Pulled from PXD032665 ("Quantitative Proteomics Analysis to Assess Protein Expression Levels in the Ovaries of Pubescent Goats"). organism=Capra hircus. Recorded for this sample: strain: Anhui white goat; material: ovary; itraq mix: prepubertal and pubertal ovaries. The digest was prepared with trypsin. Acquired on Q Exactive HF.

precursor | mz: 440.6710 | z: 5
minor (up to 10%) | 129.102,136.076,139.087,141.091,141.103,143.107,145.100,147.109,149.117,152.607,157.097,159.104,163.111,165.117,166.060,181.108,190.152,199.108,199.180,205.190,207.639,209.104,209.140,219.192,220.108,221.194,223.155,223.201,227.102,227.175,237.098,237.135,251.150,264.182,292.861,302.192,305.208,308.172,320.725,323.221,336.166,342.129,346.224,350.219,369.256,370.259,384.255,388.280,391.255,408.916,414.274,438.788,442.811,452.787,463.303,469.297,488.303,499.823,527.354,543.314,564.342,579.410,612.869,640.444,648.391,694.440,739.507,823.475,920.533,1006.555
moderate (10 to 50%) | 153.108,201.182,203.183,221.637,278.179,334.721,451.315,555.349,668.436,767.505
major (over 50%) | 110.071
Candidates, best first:
- [iTRAQ8plex]-HLLVHAPEDK[iTRAQ8plex]K[iTRAQ8plex]	almost certain
Chemical formula: C79[13C]21H167N26[15N]3O25
Mass error: -5.3 ppm
Explained intensity: 63%
Organism: Capra hircus
Observed mass: 2198.319 Da
Order taken from the database: D9-K10
Annotation: 451.315 y1+; 499.823 y3++; 564.342 y4++; 612.869 y5++; 408.916 y5+++; 648.391 y6++; 221.637 b1++; 555.349 b2+; 278.179 b2++; 668.436 b3+; 334.721 b3++; 767.505 b4+; 384.255 b4++; 452.787 b5++; 302.192 b5+++; 488.303 b6++; 414.274 a1+; 527.354 a2+; 640.444 a3+; 739.507 a4+; 181.108 HA-CO internal; 199.108 PE-CO internal; 199.180 LL-CO internal; 209.104 HA internal; 209.140 VH-CO internal; 227.102 PE internal; 227.175 LL internal; 237.135 VH internal; 308.172 VHA internal; 342.129 PED internal; 350.219 LVH internal; 463.303 LLVH internal; 110.071 immonium H; 305.208 whole tag